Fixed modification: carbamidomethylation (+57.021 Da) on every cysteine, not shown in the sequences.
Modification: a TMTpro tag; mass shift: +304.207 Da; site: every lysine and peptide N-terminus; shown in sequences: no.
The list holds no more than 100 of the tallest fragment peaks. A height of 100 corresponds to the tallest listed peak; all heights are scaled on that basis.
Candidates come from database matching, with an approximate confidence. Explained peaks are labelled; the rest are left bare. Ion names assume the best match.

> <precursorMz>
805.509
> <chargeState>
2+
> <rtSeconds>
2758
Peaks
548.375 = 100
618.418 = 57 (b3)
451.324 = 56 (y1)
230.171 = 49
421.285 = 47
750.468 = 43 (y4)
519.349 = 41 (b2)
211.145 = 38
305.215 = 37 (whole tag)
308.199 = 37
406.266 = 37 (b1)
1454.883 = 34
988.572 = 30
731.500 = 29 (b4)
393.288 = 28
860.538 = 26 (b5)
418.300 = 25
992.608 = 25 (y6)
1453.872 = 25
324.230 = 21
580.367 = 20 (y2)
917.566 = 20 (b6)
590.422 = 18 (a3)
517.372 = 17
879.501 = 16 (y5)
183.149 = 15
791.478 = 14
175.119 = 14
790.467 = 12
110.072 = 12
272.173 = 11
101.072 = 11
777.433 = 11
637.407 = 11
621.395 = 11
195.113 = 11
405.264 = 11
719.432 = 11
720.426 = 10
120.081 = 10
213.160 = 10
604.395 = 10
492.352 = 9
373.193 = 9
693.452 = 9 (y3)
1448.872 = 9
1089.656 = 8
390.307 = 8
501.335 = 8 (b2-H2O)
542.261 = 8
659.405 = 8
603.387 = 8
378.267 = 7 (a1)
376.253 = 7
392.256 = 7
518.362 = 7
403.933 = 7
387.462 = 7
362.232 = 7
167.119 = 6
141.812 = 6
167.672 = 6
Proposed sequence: TLVLEGLEK
Confidence in the match: confident, 99%
Mods: only the fixed ones | Calculated monoisotopic mass: 1608.9948 Da | Backbone bonds with an ion: 8 of 8 | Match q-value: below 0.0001 | Organism: Mus musculus

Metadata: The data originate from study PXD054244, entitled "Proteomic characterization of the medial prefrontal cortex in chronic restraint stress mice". Sample from Mus musculus. Recorded for this sample: material: medial prefrontal cortex. Digestion was done with trypsin. Tandem mass spectra were obtained on Orbitrap Fusion Lumos.